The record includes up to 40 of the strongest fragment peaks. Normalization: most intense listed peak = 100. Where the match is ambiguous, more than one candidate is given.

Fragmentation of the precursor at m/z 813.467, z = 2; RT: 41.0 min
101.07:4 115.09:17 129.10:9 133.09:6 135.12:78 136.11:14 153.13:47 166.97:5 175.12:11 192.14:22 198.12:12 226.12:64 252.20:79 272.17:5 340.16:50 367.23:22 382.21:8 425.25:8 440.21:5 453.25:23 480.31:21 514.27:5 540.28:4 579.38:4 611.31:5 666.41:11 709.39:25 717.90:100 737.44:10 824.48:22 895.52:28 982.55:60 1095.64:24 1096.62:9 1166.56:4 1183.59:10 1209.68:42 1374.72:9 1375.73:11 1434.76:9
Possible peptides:
  GK[+6.0201]PQNLSASASVLDVK[+6.0201] (confidence 99%)
Modified residues: a heavy SILAC label on K2 and a heavy SILAC label on K16
Theoretical neutral mass: 1624.9187 Da
From protein: Sal-like protein 4 (Sall4, Q8BX22)
Protein's organism: Mus musculus
Precursor neutral mass: 1624.919 Da
Order not fixed by the main ion series: G1-K2, P3-Q4
Assignments: 153.13 = y1 +K[+6.0201]; 252.20 = y2 +V; 367.23 = y3 +D; 480.31 = y4 +L; 579.38 = y5 +V; 666.41 = y6 +S; 737.44 = y7 +A; 824.48 = y8 +S; 895.52 = y9 +A; 982.55 = y10 +S; 1095.64 = y11 +L; 1209.68 = y12 +N; 717.90 = y14++ +PQ; 192.14 = b2 +GK[+6.0201]; 1374.72 = b14; 135.12 = y1-H2O; 136.11 = y1-NH3; 709.39 = y14-NH3++; 175.12 = b2-NH3; 272.17 = b3-NH3; 514.27 = b5-NH3; 198.12 = int PQ-CO; 226.12 = int PQ; 340.16 = int PQN; 453.25 = int PQNL; 540.28 = int PQNLS; 611.31 = int PQNLSA; 101.07 = imm. Q; 1375.73 = b14 13C

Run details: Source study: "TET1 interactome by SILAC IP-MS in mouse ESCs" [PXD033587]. This sample is of Mus musculus origin. The study asks whether TET1 has catalytic activity-independent functions at bivalent genes in mouse embryonic stem cells by mapping its protein interactome. FLAG-tagged TET1 immunoprecipitates were compared with empty-vector immunoprecipitates by SILAC, in two label-swapped biological replicates. The sample: material: embryonic stem cells; silac mix: Tet1 FLAG IP (light) vs empty vector IP (heavy). The enzyme used for digestion was trypsin. Peptides were fragmented with HCD and the spectra were recorded on LTQ Orbitrap Velos.